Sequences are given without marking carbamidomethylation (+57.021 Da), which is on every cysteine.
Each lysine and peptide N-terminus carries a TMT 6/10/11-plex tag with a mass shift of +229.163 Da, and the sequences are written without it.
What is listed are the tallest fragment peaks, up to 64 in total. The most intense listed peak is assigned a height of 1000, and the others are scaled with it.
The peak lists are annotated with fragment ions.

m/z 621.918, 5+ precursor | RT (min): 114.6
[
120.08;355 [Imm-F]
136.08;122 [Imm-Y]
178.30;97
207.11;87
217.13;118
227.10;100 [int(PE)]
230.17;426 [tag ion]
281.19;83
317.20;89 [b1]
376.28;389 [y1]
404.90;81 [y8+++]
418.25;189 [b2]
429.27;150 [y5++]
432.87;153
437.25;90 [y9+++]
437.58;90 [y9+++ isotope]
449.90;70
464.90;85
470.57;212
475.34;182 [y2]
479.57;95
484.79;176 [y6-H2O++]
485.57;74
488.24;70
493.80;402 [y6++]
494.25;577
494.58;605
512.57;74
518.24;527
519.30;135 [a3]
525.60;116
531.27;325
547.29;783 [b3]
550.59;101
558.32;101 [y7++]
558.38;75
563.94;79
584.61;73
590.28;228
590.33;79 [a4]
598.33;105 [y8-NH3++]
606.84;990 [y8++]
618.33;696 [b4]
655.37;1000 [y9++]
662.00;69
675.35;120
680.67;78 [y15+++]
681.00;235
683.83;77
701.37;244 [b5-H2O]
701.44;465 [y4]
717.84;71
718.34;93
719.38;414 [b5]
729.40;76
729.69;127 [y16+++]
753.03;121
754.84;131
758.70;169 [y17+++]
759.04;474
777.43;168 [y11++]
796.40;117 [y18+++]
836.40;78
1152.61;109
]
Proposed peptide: STEATLSFGYLDPFPPEERPEVK with a calcium ion in place of two protons (+37.947 Da) (unlocalised)
Confidence: very likely

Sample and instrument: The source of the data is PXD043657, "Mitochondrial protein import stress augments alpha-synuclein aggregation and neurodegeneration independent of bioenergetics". The sample was prepared from Mus musculus. Sample details: material: spinal cord, Triton X-100 insoluble fraction; extract: 0.5% Triton X-100 insoluble fraction. Protease for the digest: trypsin. Run on Orbitrap Fusion Lumos.